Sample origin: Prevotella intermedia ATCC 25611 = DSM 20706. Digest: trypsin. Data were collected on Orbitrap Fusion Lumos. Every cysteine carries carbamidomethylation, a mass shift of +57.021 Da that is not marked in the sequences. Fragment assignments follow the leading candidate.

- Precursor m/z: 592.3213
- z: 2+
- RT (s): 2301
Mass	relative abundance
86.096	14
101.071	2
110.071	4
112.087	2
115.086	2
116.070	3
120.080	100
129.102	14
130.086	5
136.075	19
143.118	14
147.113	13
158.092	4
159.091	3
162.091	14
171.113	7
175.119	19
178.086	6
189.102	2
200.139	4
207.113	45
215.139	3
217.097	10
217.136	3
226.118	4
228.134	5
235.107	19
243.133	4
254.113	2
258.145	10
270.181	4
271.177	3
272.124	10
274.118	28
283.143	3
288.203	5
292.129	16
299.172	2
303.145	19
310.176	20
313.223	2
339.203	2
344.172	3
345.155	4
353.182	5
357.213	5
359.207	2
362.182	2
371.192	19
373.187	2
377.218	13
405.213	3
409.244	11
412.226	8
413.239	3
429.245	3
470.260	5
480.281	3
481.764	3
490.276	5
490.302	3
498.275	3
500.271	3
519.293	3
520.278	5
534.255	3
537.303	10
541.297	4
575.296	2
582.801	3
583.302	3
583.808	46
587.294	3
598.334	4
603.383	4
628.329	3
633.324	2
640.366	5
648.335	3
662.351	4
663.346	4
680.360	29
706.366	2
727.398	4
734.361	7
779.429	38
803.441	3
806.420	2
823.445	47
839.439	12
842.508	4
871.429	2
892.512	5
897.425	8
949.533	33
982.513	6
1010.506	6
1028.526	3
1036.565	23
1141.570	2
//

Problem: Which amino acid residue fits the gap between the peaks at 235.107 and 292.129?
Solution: The gap comes to 57.022. The residue that fits is glycine (G), residue mass 57.021.

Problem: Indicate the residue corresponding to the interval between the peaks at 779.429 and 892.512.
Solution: A gap of 113.083 fits leucine or isoleucine (L/I), residue mass 113.084.

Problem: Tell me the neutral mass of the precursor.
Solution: From (m/z − 1.00728) × 2 we get 1182.628 Da.

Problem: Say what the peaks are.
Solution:
147.113	y1 +K
310.176	y2 +Y
409.244	y3 +V
537.303	y4 +Q
779.429	y6 +IE
892.512	y7 +L
949.533	y8 +G
1036.565	y9 +S
235.107	b2 +FS
292.129	b3 +G
405.213	b4 +L
129.102	y1-18
130.086	y1-17
519.293	y4-18
520.278	y4-17
648.335	y5-18
217.097	b2-18
274.118	b3-18
207.113	a2
377.218	a4
583.808	p-17^2
143.118	internal GL-28
171.113	internal GL
200.139	internal QV-28
215.139	internal IE-28
228.134	internal QV
243.133	internal IE
258.145	internal SGL
353.182	internal IEQ-18
371.192	internal IEQ
413.239	internal GLIE
470.260	internal IEQV
86.096	imm(L/I)
101.071	imm(Q)
120.080	imm(F)
136.075	imm(Y)

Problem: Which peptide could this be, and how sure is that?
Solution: FSGLIEQVYK - very high, 99%